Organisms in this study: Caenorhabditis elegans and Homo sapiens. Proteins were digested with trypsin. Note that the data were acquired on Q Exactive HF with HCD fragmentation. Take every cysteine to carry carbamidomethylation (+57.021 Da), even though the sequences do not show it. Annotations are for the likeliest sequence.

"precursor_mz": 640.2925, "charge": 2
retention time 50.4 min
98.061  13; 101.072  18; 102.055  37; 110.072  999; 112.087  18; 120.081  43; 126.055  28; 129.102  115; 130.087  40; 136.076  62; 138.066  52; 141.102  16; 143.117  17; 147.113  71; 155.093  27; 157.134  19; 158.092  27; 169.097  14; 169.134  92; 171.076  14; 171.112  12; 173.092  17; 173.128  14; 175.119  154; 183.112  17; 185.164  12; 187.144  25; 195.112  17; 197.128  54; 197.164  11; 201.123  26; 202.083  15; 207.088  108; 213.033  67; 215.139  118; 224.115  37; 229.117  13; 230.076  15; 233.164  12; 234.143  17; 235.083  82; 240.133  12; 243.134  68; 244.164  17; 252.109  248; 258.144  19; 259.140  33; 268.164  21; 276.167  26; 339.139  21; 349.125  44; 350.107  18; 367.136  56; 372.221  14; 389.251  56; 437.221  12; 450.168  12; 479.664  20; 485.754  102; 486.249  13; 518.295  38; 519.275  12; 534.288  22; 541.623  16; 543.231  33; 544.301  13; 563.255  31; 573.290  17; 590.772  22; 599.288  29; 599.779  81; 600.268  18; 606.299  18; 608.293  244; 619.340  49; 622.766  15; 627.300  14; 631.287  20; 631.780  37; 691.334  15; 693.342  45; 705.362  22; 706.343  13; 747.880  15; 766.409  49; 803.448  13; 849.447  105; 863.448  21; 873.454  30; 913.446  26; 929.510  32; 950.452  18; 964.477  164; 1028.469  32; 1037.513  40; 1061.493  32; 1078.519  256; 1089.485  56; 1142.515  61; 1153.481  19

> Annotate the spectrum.
y1 175.12; y2 276.17; y3 389.25; y4 518.30; y5 619.34; y6 766.41; y7 913.45; y8 1028.47; y9 1142.52; b2 252.11; b3 367.14; y1-NH3 158.09; y2-NH3 259.14; y3-NH3 372.22; y7-CH4SO 849.45; y8-CH4SO 964.48; y9-CH4SO 1078.52; b2-NH3 235.08; b3-H2O 349.13; b3-NH3 350.11; a2 224.12; a3 339.14; parent-CH4SO++ 608.29; parent-H2O++ 631.29; parent-NH3++ 631.78; int(LT-CO) 187.14; int(LT-H2O) 197.13; int(ND-CO) 202.08; int(LT) 215.14; int(ND) 230.08; int(EL) 243.13; E immonium 102.06; H immonium 110.07; R-NH3 immonium 112.09; F immonium 120.08

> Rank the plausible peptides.
HNDM[Oxidation]FTELTR
ID confidence: firm, 99%

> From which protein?
Adenosine kinase (adk-1, Q93934, Caenorhabditis elegans), residues 45 to 54.